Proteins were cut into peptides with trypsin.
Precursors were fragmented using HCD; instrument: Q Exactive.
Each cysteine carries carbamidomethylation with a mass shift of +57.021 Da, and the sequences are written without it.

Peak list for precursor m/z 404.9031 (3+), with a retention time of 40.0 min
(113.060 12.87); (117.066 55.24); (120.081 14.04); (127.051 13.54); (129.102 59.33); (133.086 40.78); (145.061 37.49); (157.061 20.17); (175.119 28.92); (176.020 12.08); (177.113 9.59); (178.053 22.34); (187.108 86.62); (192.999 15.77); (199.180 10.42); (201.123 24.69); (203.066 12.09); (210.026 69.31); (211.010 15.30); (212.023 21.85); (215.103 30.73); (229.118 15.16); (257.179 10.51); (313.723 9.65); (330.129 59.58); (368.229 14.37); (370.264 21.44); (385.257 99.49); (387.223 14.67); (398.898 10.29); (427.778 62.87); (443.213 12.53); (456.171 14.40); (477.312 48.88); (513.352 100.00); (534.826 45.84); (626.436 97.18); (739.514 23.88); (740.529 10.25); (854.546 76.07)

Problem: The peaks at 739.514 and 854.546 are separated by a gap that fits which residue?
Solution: Gap 115.032: aspartate (D), residue mass 115.027.

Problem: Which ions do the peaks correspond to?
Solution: 175.119 = y1 +R, 385.257 = y3 +PL, 513.352 = y4 +K, 257.179 = y4^2, 626.436 = y5 +I, 313.723 = y5^2, 739.514 = y6 +I, 370.264 = y6^2, 854.546 = y7 +D, 427.778 = y7^2, 477.312 = y8^2 +V, 534.826 = y9^2 +D, 145.061 = b2 +GS, 368.229 = y3-17, 127.051 = b2-18, 456.171 = b5-18, 117.066 = a2, 398.898 = parent-18^3, 187.108 = internal DV-28, 201.123 = internal DI-28, 203.066 = internal SD, 215.103 = internal DV, 229.118 = internal DI, 330.129 = internal DVD, 443.213 = internal DVDI

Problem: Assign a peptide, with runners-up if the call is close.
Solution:
1. GSDVDIIKPLR | 99%

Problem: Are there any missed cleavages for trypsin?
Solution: None.

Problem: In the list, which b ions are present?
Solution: b2.

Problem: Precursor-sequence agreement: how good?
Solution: Compared with the calculated m/z (404.9031), the error amounts to +0.1 ppm.

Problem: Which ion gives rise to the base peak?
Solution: At m/z 513.352 the ion is y4, which denotes the last 4 residues (KPLR), charge 1+.